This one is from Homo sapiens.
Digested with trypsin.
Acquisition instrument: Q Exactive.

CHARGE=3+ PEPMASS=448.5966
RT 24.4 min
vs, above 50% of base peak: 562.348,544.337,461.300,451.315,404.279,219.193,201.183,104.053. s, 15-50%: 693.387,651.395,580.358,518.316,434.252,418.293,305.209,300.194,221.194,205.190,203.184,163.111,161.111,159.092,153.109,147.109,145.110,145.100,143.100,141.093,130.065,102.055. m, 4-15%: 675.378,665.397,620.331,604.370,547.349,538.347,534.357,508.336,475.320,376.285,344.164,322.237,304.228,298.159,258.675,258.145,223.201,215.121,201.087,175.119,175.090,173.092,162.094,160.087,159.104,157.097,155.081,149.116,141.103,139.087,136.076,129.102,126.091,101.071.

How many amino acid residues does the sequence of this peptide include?
Length: 7 residues.

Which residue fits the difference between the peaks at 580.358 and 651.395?
Between the peaks lies a gap of 71.037, matching alanine (A), for which the residue mass is 71.037.

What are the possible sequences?
#1 [iTRAQ8plex]-VGTMAEK[iTRAQ8plex] (99%)

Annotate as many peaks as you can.
- y1, 451.315
- b3, 562.348
- b3-H2O, 544.337
- imm M, 104.053
- b1, 404.279
- b2, 461.300
- intact tag, 305.209
- y2, 580.358
- y3, 651.395
- imm E, 102.055
- b4, 693.387
- a3, 534.357
- b4-H2O, 675.378
- a1, 376.285
- a4, 665.397

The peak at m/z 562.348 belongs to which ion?
m/z 562.348 represents b3, namely the first 3 residues (VGT), charge 1+.